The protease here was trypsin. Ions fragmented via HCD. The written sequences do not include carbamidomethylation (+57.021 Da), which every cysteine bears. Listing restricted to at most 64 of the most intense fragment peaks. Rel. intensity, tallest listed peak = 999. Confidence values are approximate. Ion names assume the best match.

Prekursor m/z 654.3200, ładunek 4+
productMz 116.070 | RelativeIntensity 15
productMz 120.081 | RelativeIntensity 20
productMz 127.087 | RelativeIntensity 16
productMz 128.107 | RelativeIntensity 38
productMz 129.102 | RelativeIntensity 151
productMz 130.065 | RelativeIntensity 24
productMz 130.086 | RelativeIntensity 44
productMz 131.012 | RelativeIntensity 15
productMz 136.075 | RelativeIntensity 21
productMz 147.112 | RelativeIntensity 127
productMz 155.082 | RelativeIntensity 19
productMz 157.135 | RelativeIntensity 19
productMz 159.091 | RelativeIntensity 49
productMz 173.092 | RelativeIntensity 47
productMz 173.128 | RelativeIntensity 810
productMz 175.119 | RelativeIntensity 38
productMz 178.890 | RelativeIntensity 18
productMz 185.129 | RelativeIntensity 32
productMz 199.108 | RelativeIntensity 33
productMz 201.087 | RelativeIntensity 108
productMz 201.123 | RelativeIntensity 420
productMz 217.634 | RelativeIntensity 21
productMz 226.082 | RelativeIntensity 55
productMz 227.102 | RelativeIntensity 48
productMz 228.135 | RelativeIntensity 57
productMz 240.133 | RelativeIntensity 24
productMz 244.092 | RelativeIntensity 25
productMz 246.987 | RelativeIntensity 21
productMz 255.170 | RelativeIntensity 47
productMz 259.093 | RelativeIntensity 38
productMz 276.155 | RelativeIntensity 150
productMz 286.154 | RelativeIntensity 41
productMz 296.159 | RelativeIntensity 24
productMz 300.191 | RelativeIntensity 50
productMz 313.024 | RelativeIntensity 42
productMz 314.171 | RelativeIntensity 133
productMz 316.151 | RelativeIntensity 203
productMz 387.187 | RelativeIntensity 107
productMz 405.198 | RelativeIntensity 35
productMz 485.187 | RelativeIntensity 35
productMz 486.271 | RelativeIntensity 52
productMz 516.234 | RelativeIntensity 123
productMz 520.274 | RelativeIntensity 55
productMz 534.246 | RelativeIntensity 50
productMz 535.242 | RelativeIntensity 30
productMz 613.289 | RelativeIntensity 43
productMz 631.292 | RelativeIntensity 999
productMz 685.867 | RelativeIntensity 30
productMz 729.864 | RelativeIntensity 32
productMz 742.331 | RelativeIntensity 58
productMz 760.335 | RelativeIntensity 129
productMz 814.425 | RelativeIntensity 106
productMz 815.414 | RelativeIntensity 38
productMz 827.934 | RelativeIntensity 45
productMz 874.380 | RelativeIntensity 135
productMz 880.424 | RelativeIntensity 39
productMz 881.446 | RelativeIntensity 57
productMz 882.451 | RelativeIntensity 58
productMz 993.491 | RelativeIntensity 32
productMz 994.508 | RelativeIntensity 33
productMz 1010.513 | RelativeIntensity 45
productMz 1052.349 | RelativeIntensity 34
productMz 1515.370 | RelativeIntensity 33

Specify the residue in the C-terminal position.
K, lysine.

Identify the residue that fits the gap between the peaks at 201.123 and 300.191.
The gap comes to 99.068. The residue that fits is valine (V), residue mass 99.068.

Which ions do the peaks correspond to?
147.11 → y1
276.16 → y2
405.20 → y3
534.25 → y4
631.29 → y5
316.15 → y5++
760.34 → y6
874.38 → y7
201.12 → b2
300.19 → b3
486.27 → b4
129.10 → y1-H2O
130.09 → y1-NH3
387.19 → y3-H2O
516.23 → y4-H2O
613.29 → y5-H2O
742.33 → y6-H2O
173.13 → a2
199.11 → int EP-CO
226.08 → int NE-H2O
227.10 → int EP
228.14 → int NL
244.09 → int NE
259.09 → int EE
286.15 → int VW
485.19 → int EPEE
159.09 → W immonium

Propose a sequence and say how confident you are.
- SIVWDEKKNQWVNLNEPEEEK	good, 90%

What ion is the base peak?
Identity of m/z 631.292: y5 - the last 5 residues (PEEEK), charge 1+.